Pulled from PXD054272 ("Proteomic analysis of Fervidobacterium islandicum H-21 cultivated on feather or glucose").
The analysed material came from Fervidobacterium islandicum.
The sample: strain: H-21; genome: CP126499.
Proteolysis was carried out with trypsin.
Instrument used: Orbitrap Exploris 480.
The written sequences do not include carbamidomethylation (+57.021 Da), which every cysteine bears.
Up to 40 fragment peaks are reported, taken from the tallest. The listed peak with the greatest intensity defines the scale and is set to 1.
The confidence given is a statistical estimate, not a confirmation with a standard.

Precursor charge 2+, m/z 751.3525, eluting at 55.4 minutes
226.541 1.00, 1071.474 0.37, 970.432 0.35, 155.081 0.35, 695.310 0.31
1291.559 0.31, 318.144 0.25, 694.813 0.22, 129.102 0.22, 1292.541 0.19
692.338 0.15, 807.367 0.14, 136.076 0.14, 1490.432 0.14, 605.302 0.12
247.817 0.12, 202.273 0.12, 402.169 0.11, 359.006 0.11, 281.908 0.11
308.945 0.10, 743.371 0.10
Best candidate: IPGYTYDSTGWNK [99%]
PTMs: none | Chemical formula: C69H96N16O22 | Mass error: +1.3 ppm | Backbone bonds with an ion: 7 of 12 | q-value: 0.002 | From protein: S8 family serine peptidase (NA23_05775, A0AAI8CLQ9) | Protein positions: 412-424 | Organism: Fervidobacterium islandicum | Observed mass: 1500.690 Da
Annotated peaks: 129.10 y1-H2O, 136.08 immonium Y, 318.14 internal-PGY, 605.30 y5, 692.34 y6, 694.81 y12^2, 695.31 y12^2 M+1, 807.37 y7, 970.43 y8, 1071.47 y9, 1291.56 y11